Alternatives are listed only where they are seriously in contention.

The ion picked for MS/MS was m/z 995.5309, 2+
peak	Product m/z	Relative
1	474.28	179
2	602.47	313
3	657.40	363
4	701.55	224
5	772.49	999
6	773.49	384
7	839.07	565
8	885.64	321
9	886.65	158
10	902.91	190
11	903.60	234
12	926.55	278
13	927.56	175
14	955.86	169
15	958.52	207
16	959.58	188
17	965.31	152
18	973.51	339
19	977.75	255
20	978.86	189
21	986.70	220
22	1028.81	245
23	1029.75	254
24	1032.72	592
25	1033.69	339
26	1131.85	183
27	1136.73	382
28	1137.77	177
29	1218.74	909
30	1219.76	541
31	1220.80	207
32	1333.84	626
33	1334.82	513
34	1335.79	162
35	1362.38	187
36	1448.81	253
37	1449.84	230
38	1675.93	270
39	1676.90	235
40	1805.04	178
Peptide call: [Carbamidomethyl]-KEGGLDDSVFIAVKEIGR
ID confidence: probable
Modifications: carbamidomethylation on the N-terminus | Elemental formula: C87H144N24O29 | Calculated mass: 1989.0531 Da | Precursor mass error: -2.9 ppm | Share of listed intensity explained: 62% | Protein match: PDZ domain-containing protein 8 (Pdzd8, B9EJ80) | Protein positions: 997-1014 | Taxon: Mus musculus
Labelled peaks:
  474.28 y4
  602.47 y5
  701.55 y6
  885.64 y8
  1032.72 y9
  1131.85 y10
  1218.74 y11
  1333.84 y12
  1448.81 y13
  1675.93 y16
  1805.04 y17
  657.40 b6
  958.52 b9
  772.49 y7 or b7
  986.70 parent-H2O++
  886.65 y8 13C
  1033.69 y9 13C
  1219.76 y11 13C
  1334.82 y12 13C
  1449.84 y13 13C
  1676.90 y16 13C

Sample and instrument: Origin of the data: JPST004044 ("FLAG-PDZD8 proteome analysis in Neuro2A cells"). Sample from Mus musculus. Sample details: strain: Neuro2A; material: cells; extract: FLAG immunoprecipitate. Cleavage enzyme: trypsin. Instrument = LTQ Orbitrap. Low-resolution MS/MS; allow 0.5 m/z on fragment masses.